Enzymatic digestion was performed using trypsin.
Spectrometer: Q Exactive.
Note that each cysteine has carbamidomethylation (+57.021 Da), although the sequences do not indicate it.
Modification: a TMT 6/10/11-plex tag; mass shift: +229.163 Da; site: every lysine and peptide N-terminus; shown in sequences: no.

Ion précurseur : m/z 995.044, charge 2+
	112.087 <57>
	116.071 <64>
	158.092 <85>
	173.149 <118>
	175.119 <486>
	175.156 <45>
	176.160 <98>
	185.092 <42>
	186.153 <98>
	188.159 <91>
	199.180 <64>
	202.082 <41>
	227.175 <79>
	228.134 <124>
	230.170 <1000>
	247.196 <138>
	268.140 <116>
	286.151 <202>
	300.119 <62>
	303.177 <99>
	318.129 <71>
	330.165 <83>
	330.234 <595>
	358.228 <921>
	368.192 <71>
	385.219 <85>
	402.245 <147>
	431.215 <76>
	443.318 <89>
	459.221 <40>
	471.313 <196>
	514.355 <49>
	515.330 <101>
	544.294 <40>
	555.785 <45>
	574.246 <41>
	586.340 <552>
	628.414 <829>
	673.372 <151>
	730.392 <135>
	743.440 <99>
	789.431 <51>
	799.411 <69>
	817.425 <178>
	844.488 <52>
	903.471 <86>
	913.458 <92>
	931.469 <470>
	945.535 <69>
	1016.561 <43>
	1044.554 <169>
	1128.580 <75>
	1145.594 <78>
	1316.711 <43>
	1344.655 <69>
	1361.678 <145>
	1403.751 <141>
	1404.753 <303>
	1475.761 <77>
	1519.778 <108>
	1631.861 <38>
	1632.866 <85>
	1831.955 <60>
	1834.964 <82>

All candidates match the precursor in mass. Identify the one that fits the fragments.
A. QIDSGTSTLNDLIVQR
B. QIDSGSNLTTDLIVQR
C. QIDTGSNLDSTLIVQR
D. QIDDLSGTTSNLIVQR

The peptide is QIDSGSNLTTDLIVQR (B).

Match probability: 0.99
Peak identities:
R-NH3 immonium: 112.087
y1-NH3: 158.092
y1: 175.119
int(LI-CO): 199.180
int(SN): 202.082
int(LI): 227.175
int(NL): 228.134
cleaved tag: 230.170
y2-NH3: 286.151
int(TTD-H2O): 300.119
y2: 303.177
int(TTD): 318.129
int(TDL): 330.165
a1: 330.234
b1: 358.228
y3-NH3: 385.219
y3: 402.245
int(LTTD): 431.215
a2: 443.318
b2: 471.313
y4: 515.330
b3: 586.340
y5: 628.414
b4: 673.372
b5: 730.392
y6: 743.440
a6: 789.431
b6-H2O: 799.411
b6: 817.425
y7: 844.488
a7: 903.471
b7-H2O: 913.458
b7: 931.469
y8: 945.535
a8: 1016.561
b8: 1044.554
b9-NH3: 1128.580
b9: 1145.594
y12: 1316.711
b11-NH3: 1344.655
b11: 1361.678
y13: 1403.751
y15: 1631.861